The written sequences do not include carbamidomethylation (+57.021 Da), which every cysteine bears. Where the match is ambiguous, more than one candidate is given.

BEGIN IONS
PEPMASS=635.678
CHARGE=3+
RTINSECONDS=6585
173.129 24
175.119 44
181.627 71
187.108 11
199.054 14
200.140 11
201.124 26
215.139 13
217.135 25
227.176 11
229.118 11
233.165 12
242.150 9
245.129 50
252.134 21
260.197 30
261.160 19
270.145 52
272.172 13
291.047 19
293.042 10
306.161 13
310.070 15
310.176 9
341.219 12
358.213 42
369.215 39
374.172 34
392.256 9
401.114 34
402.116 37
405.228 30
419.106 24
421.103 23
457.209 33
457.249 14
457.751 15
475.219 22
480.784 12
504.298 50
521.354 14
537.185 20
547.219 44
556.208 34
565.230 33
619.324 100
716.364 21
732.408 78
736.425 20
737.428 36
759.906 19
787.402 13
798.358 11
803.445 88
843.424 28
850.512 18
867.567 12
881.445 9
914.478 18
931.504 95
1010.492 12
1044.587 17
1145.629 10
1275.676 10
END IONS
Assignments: 175.119 y1 +R, 306.161 y2 +M, 405.228 y3 +V, 504.298 y4 +V, 619.324 y5 +D, 732.408 y6 +L, 803.445 y7 +A, 931.504 y8 +Q, 1044.587 y9 +I, 1145.629 y10 +T, 759.906 y13²⁺ +PFE, 201.124 b2 +LS, 914.478 y8-NH3, 457.249 y8-H2O²⁺, 270.145 b3-H2O, 369.215 b4-H2O, 843.424 b8-H2O, 173.129 a2, 187.108 int. SV, 215.139 int. TI, 217.135 int. PF-CO, 229.118 int. LD, 242.150 int. IQ, 245.129 int. PF, 374.172 int. PFE, 475.219 int. PFET, 716.364 int. PFETIQ, 457.751 y8-H2O²⁺ 13C
Candidate sequences: {"LSSVPFETIQALDVVMR": 0.99}
Share of listed intensity explained: 55%
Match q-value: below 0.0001
Observed mass: 1904.012 Da
Stretches of unproven order: L1-S2, S3-V4, P5-E7

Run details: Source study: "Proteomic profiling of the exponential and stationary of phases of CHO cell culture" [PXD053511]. Species: Cricetulus griseus. Conditions of this sample: strain: CHO-K1GS (non-antibody producing); material: cell pellet; medium: CD FortiCHO with 4 mM L-glutamine; treatment: cycloheximide before harvest; dose: 100 µg/ml for 5 min; time: 96 h (exponential phase). Peptides were generated by digestion with trypsin. Instrument used: Orbitrap Eclipse. Fragmentation used: HCD.